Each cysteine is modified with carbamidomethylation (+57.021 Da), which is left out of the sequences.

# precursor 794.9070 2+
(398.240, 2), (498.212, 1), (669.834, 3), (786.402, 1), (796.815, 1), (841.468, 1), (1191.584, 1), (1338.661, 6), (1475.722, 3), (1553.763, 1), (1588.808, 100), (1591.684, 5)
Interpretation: LHCSHLCVLAPGPK [90%]
Chemical formula: C69H113N21O18S2
Theoretical neutral mass: 1587.8014 Da
Observed mass: 1587.799 Da
Interpreted peaks: 1588.808: precursor; 1338.661: y12; 1475.722: y13; 669.834: y12++; 398.240: y4; 1191.584: b10; 841.468: y8; 786.402: precursor-NH3++; 498.212: b4

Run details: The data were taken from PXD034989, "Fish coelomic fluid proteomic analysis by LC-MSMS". The enzyme used for digestion was trypsin. MS instrument: timsTOF Pro.